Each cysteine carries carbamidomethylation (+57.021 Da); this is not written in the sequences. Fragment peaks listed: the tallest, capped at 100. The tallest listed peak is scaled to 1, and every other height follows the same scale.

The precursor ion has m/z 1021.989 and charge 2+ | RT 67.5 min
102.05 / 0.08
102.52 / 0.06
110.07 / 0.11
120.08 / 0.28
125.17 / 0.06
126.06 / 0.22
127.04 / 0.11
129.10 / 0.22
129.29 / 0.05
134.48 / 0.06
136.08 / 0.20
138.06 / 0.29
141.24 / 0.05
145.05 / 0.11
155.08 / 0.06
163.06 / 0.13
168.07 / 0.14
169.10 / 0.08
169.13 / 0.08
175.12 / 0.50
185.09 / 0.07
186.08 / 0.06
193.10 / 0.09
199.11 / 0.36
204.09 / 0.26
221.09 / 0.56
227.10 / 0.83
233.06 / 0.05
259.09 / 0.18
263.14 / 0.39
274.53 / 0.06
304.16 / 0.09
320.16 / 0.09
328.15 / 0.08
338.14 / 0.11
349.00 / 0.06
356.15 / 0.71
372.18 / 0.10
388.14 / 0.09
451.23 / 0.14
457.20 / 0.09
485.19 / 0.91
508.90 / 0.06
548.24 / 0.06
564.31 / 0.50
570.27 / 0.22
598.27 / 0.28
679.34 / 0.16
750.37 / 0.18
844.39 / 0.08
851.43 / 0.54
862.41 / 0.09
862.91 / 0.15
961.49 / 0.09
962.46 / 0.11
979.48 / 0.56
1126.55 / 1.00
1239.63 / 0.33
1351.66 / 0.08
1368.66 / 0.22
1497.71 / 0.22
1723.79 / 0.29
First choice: YGVPEEEIFQTADLFER (prob. 99%)
PTMs: none | Monoisotopic mass: 2041.9633 Da | Backbone bonds with an ion: 14 of 16 | Order not shown by the fragments: Y1-G2, P4-E5
Annotated peaks: 175.12 = y1, 304.16 = y2, 451.23 = y3, 564.31 = y4, 679.34 = y5, 750.37 = y6, 851.43 = y7, 979.48 = y8, 1126.55 = y9, 1239.63 = y10, 1368.66 = y11, 1497.71 = y12, 1723.79 = y14, 862.41 = y14++, 221.09 = b2, 320.16 = b3, 961.49 = y8-H2O, 962.46 = y8-NH3, 1351.66 = y11-NH3, 193.10 = a2, 199.11 = internal PE-CO, 227.10 = internal PE, 259.09 = internal EE, 338.14 = internal PEE-H2O, 356.15 = internal PEE, 388.14 = internal EEE, 485.19 = internal PEEE, 598.27 = internal PEEEI, 102.05 = Imm-E, 120.08 = Imm-F, 136.08 = Imm-Y, 862.91 = y14++ isotope

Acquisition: Proteins were proteolysed with trypsin. Fragmentation was carried out by HCD, with Q Exactive Plus as the instrument.